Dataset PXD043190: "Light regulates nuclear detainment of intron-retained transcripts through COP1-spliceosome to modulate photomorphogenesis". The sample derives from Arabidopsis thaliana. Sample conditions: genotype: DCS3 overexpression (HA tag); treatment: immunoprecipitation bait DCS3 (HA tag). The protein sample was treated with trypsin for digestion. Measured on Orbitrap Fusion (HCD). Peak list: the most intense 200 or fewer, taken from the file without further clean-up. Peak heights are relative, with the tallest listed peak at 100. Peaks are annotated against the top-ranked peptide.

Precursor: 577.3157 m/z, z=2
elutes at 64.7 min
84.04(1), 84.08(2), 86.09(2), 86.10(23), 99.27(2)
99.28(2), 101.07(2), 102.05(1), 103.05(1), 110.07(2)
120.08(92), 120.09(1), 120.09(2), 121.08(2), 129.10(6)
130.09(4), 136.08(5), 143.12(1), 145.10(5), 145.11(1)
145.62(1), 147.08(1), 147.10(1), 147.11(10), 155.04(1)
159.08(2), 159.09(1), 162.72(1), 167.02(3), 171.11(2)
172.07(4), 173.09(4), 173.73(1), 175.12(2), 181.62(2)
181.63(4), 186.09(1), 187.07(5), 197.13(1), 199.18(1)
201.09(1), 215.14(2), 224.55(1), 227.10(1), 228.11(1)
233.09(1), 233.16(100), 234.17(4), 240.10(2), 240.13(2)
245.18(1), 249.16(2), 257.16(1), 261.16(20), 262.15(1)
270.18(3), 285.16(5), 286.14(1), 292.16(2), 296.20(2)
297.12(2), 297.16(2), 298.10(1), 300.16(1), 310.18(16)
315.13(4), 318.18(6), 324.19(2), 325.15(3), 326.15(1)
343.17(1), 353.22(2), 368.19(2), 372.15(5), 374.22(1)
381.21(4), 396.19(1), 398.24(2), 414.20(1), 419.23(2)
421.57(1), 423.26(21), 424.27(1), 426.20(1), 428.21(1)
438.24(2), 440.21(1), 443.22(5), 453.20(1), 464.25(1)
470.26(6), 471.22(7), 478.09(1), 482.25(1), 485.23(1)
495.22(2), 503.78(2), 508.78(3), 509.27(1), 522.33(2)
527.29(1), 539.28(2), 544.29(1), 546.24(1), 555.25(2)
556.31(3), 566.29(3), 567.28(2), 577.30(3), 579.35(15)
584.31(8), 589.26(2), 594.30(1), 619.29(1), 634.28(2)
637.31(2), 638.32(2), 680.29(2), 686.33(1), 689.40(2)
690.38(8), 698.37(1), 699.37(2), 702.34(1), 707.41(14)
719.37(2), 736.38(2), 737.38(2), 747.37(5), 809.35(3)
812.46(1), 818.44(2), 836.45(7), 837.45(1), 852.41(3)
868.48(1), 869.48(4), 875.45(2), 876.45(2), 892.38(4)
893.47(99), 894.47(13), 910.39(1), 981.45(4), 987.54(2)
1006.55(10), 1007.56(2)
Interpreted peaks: 147.11: y1; 310.18: y2; 423.26: y3; 522.33: y4; 579.35: y5; 707.41: y6; 836.45: y7; 893.47: y8; 1006.55: y9; 503.78: y9²⁺; 261.16: b2; 318.18: b3; 129.10: y1-H2O; 130.09: y1-NH3; 292.16: y2-H2O; 690.38: y6-NH3; 818.44: y7-H2O; 875.45: y8-H2O; 438.24: y8-H2O²⁺; 233.16: a2; 143.12: internal LG-CO; 159.08: internal GE-CO; 171.11: internal LG; 186.09: internal QG; 187.07: internal GE; 270.18: internal GVL; 285.16: internal QGV; 297.12: internal GEQ-H2O; 300.16: internal LGE; 315.13: internal GEQ; 372.15: internal GEQG; 398.24: internal QGVL; 414.20: internal EQGV; 428.21: internal LGEQ; 84.04: imm(E-H2O); 84.08: imm(K-NH3); 86.10: imm(L/I); 101.07: imm(Q); 102.05: imm(E); 120.08: imm(F); 136.08: imm(Y); 121.08: imm(F)+i; 234.17: a2+i; 424.27: y3+i; 837.45: y7+i; 894.47: y8+i; 1007.56: y9+i
Peptide: FLGEQGVLYK
Estimated confidence: high
PTMs: none | Monoisotopic mass: 1152.6179 Da | Intensity explained: 73% | Backbone bonds with an ion: 9 of 9 | Observed mass: 1152.617 Da